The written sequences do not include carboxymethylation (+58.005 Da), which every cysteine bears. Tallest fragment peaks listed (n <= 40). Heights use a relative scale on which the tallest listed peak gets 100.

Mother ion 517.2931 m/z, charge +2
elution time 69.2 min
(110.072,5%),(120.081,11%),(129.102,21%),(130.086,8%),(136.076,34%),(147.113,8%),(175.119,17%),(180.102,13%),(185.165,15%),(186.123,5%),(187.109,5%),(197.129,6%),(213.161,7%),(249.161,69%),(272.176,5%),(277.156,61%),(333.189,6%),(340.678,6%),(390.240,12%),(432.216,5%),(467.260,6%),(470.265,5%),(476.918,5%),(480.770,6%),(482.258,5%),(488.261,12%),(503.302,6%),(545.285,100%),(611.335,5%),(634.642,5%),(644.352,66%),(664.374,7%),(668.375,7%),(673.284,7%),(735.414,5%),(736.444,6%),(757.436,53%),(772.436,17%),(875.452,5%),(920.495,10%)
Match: LYLVGGAQGR (confidence 0.99)
PTMs: none
Matched intensity: 70%
Source protein: Ephrin-B3 (EFNB3, Q15768)
Species: Homo sapiens
Residues the ladder does not order: G6-G9
Fragment assignments:
545.285,y6+
249.161,a2+
644.352,y7+
277.156,b2+
757.436,y8+
136.076,imm. Y
175.119,y1+
185.165,int LV-CO
390.240,b3+
488.261,y5+
920.495,y9+
213.161,int LV

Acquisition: Material from Homo sapiens was analysed. Recorded for this sample: material: immortalized podocytes, streptavidin pulldown; treatment: BioID bait Rac1; genotype: wild type. Digestion was done with trypsin. MS used: Orbitrap Fusion.